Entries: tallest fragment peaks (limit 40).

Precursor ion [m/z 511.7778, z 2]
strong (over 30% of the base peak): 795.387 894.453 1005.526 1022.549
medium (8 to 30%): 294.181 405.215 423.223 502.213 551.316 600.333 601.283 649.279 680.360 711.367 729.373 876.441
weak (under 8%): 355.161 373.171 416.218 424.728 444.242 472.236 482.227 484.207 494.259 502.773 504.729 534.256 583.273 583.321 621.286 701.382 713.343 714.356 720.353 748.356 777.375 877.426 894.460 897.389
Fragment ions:
ion	m/z
y2 +FK	294.181
y3 +E	423.223
y4 +K	551.316
y5 +E	680.360
y6 +D	795.387
y7 +V	894.460
b4	472.236
b5 +K	600.333
b6 +E	729.373
b7 +F	876.441
y3-H2O	405.215
y6-H2O	777.375
y7-NH3	877.426
b6-H2O	711.367
a4	444.242
a6	701.382
precursor-H2O 2+	502.773
precursor	1022.549
internal DEK-H2O	355.161
internal DEK	373.171
internal DEKE	502.213
internal EKEF	534.256
Interpretation: KVDEKEFK
Conf.: very strong
Other contenders: none found
Formula: C46H75N11O15 | Calculated monoisotopic mass: 1021.5444 Da | Error: -3.3 ppm | Matched intensity: 68% | Precursor neutral mass: 1021.541 Da

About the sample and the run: Sample details: extract: PBS wash with protease inhibitors. Digestion enzyme: trypsin. The measurements were made on timsTOF Pro.